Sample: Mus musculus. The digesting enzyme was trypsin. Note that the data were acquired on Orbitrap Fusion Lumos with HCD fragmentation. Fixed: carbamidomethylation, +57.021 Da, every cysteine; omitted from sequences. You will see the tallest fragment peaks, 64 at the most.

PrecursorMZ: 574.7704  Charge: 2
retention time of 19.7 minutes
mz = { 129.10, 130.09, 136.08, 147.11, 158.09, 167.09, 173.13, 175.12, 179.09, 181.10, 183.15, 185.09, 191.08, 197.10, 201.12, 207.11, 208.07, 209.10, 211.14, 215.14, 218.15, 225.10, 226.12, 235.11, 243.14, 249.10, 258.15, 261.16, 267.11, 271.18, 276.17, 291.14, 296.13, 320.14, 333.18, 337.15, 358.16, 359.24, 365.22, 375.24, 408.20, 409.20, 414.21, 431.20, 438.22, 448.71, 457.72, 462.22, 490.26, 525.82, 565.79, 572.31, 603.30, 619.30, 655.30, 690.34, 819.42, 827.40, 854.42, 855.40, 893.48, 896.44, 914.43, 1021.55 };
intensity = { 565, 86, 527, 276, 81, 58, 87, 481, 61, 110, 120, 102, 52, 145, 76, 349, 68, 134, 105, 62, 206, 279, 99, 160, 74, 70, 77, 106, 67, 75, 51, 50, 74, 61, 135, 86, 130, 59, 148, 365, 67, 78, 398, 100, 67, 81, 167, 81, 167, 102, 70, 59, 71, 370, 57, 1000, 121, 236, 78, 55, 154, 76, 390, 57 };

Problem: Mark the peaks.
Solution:
y1 +R 175.12
y3 +SI 375.24
y4 +D 490.26
y5 +E 619.30
y6 +A 690.34
y7 +H 827.40
y7++ 414.21
y8 +S 914.43
y8++ 457.72
y1-NH3 158.09
y2-NH3 271.18
y8-H2O++ 448.71
a2 207.11
internal SI-CO 173.13
internal SH-CO 197.10
internal SI 201.12
internal SH 225.10
internal SHA 296.13
imm(Y) 136.08

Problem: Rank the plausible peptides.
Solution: {"AYSHAEDSIR": 0.99}

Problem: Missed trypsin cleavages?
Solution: Zero missed sites.

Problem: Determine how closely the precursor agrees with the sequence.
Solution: A theoretical m/z of 574.7702 puts the error at +0.4 ppm.